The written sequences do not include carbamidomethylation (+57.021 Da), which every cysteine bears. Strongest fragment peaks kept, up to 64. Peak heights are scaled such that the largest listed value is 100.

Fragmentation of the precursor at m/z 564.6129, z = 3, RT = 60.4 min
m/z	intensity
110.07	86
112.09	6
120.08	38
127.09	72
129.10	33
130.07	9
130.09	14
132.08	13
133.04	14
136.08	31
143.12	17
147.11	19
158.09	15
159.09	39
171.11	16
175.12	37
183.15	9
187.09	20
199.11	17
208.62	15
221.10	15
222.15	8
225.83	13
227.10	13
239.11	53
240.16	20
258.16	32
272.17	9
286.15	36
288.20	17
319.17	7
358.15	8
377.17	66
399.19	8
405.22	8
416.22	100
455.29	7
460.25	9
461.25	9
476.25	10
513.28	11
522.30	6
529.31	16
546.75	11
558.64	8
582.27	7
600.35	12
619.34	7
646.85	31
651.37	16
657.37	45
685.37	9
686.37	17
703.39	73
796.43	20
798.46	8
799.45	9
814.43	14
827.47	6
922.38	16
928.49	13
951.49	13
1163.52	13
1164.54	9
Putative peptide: GYHTFCVGLGAIPSGR
Conf.: high, 99%
PTMs: only the fixed ones
Theoretical neutral mass: 1690.8250 Da
Error: -4.8 ppm
Backbone bonds with an ion: 9 of 15
Source protein: PHD finger protein 10 (PHF10, Q8WUB8)
Position in protein: 457-472
Organism: Homo sapiens
Precursor neutral mass: 1690.817 Da
Order taken from the database: G1-H3, T4-V7, S14-G15
Fragment annotation: 416.22 -> y4, 110.07 -> imm H, 657.37 -> y7, 120.08 -> imm F, 175.12 -> y1, 136.08 -> imm Y, 529.31 -> y5, 922.38 -> b8, 158.09 -> y1-NH3, 208.62 -> y4 2+, 133.04 -> imm C(cam), 1163.52 -> b11, 600.35 -> y6, 546.75 -> b10 2+, 399.19 -> y4-NH3, 358.15 -> b3, 319.17 -> y3, 582.27 -> b11 2+, 827.47 -> y9, 112.09 -> imm R-NH3

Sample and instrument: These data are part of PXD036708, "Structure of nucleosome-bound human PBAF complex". The sample was prepared from Homo sapiens. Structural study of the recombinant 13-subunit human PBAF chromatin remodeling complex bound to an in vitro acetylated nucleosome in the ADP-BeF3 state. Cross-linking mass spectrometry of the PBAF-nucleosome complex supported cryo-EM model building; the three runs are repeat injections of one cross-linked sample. Sample conditions: strain: Expi293F; material: purified recombinant PBAF complex bound to acetylated nucleosome; treatment: DSS cross-linking with ADP-BeF3. Protease: trypsin. Spectra from Q Exactive, fragmentation method HCD.